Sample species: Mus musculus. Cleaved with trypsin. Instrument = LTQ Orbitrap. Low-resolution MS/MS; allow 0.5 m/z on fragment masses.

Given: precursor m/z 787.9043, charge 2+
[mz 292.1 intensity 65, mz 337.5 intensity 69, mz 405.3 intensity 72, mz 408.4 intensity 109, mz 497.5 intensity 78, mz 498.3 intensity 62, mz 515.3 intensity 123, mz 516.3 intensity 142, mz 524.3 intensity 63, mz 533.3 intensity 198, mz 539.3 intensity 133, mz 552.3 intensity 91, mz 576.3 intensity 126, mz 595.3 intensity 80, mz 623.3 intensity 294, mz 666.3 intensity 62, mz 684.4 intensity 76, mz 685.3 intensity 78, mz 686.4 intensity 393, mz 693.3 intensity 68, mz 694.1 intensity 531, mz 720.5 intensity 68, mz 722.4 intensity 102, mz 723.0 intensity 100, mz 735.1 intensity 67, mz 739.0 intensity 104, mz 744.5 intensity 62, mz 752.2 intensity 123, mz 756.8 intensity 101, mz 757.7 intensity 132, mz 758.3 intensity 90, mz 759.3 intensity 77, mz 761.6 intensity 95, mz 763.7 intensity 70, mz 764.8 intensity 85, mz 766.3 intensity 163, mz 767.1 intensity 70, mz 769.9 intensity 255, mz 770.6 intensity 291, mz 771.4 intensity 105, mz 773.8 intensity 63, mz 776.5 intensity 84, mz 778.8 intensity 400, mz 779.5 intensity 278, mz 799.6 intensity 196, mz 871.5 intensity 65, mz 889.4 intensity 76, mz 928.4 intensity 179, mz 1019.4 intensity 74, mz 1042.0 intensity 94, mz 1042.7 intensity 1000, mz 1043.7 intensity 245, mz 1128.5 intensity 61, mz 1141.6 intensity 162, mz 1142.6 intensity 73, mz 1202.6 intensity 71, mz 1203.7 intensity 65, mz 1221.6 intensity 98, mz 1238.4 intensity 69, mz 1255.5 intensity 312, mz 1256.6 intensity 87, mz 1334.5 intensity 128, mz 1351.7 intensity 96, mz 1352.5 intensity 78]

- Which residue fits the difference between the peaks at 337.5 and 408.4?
  The spacing comes out at 70.9. That corresponds to alanine (A), residue mass 71.0.

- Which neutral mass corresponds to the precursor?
  The neutral mass is 1573.794 Da, from (m/z − 1.00728) × 2.

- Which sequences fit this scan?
  TSMNVNEIFMAIAK(+6)
Confidence: 99%
Not ruled out: none

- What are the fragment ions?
  337.5 [y3] | 408.4 [y4] | 539.3 [y5] | 686.4 [y6] | 799.6 [y7] | 928.4 [y8] | 1042.7 [y9] | 1141.6 [y10] | 1255.5 [y11] | 694.1 [y12++] | 533.3 [b5] | 776.5 [b7] | 889.4 [b8] | 1238.4 [b11] | 1351.7 [b12] | 515.3 [b5-H2O] | 516.3 [b5-NH3] | 758.3 [b7-H2O] | 871.5 [b8-H2O] | 1019.4 [b9-NH3] | 1221.6 [b11-NH3] | 1334.5 [b12-NH3] | 292.1 [a3] | 778.8 [precursor-H2O++] | 1043.7 [y9 isotope] | 1142.6 [y10 isotope] | 1256.6 [y11 isotope] | 1352.5 [b12 isotope]

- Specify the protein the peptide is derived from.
  Ras-related protein Rab-5A (Rab5a, Q9CQD1), residues 166 to 179.

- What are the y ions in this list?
  y3, y4, y5, y6, y7, y8, y9, y10, y11 and y12.